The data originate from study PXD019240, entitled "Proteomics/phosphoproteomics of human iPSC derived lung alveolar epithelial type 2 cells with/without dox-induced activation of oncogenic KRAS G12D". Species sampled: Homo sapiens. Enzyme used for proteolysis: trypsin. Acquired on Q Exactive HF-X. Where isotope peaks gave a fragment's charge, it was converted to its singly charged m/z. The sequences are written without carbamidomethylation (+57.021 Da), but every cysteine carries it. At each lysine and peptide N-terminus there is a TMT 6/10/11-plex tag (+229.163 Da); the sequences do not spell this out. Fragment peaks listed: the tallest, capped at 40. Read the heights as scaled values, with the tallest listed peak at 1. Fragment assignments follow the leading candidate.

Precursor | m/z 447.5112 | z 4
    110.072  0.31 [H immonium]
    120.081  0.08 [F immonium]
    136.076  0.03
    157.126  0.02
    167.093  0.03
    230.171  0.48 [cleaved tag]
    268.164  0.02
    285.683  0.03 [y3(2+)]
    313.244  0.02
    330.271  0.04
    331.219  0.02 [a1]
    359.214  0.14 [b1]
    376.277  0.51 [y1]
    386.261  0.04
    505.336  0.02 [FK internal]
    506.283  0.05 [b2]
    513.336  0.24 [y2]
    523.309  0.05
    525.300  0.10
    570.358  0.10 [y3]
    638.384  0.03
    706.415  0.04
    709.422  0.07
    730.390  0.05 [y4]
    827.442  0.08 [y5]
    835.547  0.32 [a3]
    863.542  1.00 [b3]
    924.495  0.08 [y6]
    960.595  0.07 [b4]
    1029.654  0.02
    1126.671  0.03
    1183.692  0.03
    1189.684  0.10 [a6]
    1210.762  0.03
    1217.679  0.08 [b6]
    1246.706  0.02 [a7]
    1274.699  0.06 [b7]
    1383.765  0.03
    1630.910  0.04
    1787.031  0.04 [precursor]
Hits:
1) EFKPPCGHK - 0.99
PTMs: only the fixed ones
Intensity explained: 85%
Observed mass: 1786.016 Da